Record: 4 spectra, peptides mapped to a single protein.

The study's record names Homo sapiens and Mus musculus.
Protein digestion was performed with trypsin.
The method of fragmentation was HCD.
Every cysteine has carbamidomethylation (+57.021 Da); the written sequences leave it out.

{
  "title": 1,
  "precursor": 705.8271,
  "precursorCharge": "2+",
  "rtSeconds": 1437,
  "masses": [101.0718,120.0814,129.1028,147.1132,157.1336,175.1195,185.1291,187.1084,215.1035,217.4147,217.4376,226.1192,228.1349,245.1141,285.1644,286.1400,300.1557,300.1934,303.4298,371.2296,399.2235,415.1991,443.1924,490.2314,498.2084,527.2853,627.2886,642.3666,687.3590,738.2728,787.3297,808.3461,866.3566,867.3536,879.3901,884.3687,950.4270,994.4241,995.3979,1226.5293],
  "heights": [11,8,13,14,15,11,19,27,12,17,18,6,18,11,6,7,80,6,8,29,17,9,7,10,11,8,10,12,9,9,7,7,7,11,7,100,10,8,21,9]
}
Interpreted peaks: 101.0718 Imm-Q, 129.1028 y1-H2O, 147.1132 y1, 157.1336 a2, 185.1291 b2, 187.1084 internal DV-CO, 215.1035 internal DV, 226.1192 internal QP, 228.1349 internal VQ, 245.1141 y2-NH3, 286.1400 internal ADV, 300.1557 b3, 371.2296 a4, 399.2235 b4, 490.2314 y4, 498.2084 y8-NH3^2, 527.2853 b5, 627.2886 y5, 787.3297 y6, 866.3566 y7-H2O, 867.3536 y7-NH3, 884.3687 y7, 994.4241 y8-H2O, 995.3979 y8-NH3, 1226.5293 y10
Assignment: LADVQPCHNNDK
Match confidence: 99%

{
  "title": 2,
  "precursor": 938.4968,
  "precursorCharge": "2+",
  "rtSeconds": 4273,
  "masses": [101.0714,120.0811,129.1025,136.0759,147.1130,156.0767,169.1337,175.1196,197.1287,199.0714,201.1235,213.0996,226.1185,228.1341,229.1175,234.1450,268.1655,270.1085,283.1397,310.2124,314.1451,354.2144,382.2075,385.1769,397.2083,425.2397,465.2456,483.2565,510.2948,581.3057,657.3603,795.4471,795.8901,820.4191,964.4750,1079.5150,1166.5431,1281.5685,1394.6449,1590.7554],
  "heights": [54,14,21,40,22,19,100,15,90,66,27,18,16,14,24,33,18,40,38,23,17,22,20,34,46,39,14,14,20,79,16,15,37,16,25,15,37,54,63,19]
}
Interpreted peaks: 101.0714 Imm-Q, 156.0767 y1, 213.0996 y2, 268.1655 internal PVA, 283.1397 b3, 310.2124 internal LPV, 314.1451 y3, 354.2144 a4, 382.2075 b4, 385.1769 y4, 465.2456 b5-H2O, 483.2565 b5, 581.3057 y6, 964.4750 b10-H2O
Assignment: GPQVTVDGEVVTLPVATGH
Match confidence: 99%

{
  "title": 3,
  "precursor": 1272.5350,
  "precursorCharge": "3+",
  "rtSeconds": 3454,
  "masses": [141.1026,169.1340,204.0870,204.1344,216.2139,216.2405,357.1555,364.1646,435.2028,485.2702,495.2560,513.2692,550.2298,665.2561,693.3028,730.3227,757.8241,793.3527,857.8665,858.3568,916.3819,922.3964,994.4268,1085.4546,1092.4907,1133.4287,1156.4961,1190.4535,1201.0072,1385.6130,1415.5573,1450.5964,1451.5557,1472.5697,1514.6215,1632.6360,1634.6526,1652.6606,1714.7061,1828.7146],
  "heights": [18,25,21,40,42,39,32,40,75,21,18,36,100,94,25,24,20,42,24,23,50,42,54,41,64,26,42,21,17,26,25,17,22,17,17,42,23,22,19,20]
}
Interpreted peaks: 141.1026 a2, 204.1344 y2, 364.1646 y3, 435.2028 y4, 485.2702 a6, 495.2560 b6-H2O, 513.2692 b6, 550.2298 y5, 665.2561 y6, 693.3028 y12^2, 730.3227 b8, 757.8241 y13^2, 793.3527 y7, 857.8665 y15^2, 916.3819 b10, 922.3964 y8, 994.4268 y17^2, 1085.4546 y9, 1092.4907 y19^2, 1133.4287 b12, 1156.4961 y10, 1190.4535 b13, 1201.0072 y21^2, 1385.6130 y12, 1415.5573 b15, 1450.5964 y26^2, 1472.5697 b16, 1514.6215 y13, 1632.6360 b17, 1714.7061 y15, 1828.7146 b19
Assignment: APGSSLGCGEGCGPQGCPVCLAEETQAYEKN[+0.9840]DACGK
Match confidence: 98%

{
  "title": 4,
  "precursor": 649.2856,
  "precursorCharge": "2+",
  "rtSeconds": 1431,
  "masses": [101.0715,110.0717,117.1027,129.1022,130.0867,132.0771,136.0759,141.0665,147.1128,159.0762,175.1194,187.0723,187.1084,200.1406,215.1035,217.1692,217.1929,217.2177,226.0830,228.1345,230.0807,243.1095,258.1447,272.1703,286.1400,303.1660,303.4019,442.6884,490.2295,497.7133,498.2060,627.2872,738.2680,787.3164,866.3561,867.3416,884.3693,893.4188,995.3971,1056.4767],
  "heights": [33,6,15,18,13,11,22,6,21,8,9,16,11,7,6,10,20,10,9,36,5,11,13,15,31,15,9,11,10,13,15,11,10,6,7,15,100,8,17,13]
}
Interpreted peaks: 101.0715 Imm-Q, 110.0717 Imm-H, 129.1022 y1-H2O, 130.0867 y1-NH3, 147.1128 y1, 159.0762 a2, 187.0723 b2, 187.1084 internal DV-CO, 200.1406 internal VQ-CO, 215.1035 internal DV, 228.1345 internal VQ, 258.1447 a3, 286.1400 b3, 442.6884 y7^2, 490.2295 y4, 497.7133 y8-H2O^2, 498.2060 y8-NH3^2, 627.2872 y5, 738.2680 internal PCHNND, 787.3164 y6, 866.3561 y7-H2O, 867.3416 y7-NH3, 884.3693 y7, 995.3971 y8-NH3
Assignment: ADVQPCHNNDK
Match confidence: 99%

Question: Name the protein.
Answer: Mucin-2 (Fcgbp, E9Q9C6, Mus musculus).